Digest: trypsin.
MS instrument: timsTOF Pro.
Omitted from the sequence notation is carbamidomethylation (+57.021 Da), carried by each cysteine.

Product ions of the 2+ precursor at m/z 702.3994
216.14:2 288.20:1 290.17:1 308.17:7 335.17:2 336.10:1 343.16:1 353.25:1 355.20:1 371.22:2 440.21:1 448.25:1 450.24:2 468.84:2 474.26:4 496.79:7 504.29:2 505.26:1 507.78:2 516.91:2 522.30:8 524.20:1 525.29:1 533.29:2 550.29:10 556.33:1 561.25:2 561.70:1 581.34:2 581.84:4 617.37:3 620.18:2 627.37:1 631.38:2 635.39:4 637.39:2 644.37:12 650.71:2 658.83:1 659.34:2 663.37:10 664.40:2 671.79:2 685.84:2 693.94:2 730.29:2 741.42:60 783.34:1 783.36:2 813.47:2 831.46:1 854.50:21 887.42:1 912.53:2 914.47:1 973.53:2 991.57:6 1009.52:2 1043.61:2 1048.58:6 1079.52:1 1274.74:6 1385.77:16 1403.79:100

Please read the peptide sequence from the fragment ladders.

For the precursor at m/z 702.3994 in charge state 2+, the neutral mass is 1402.784 Da.

The y series is read from the C-terminus and starts from water plus a proton (19.018):
y(n) 474.26: +455.24 = a gap of unknown composition
y(n) 644.37: +170.11 = a gap that could be A + V, or G + L/I
y(n) 741.42: +97.05 = P
y(n) 854.50: +113.08 = L/I
y(n) 991.57: +137.07 = H
y(n) 1048.58: +57.01 = G
y(n) 1274.74: +226.16 = perhaps L/I + L/I
From the final y ion to the whole peptide (MH+): 129.05 = E

b ions in order from the N-terminus, measured from a proton (1.007):
b(n) 550.29: +549.28 = a gap of unknown composition
b(n) 663.37: +113.08 = L/I
b(n) 831.46: +168.09 = a gap that could be A + P
b(n) 1043.61: +212.15 = a gap that could be L/I + V
Final b -> MH+ less water: 342.17 = a gap that could be R + W

Across the two ladders, b 831.46 to the complement of y 644.37: 71.03 = A
Across the two ladders, b 831.46 to the complement of y 474.26: 99.08 = V
Across the two ladders, b 1043.61 to the complement of y 474.26: 113.07 = L/I

Reading, N- to C-terminus: E<226.16>GHLPAVL<342.17> (unresolved stretches are given as masses). Each L may be isoleucine.

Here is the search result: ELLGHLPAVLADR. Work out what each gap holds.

226.16 = LL (calculated 226.168)
342.17 = ADR (calculated 342.165)
Whole peptide: calculated 1402.793 Da, measured 1402.784.

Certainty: 99%
Fragment matches: internal LGH (308.17); y7++ (371.22); y4+ (474.26); a5+ (522.30); b5+ (550.29); y11++ (581.34); a6+ (635.39); y6+ (644.37); b6+ (663.37); y7+ (741.42); b8+ (831.46); y8+ (854.50); b9-H2O+ (912.53); y9+ (991.57); b10+ (1043.61); y10+ (1048.58); y12+ (1274.74); precursor+ (1403.79)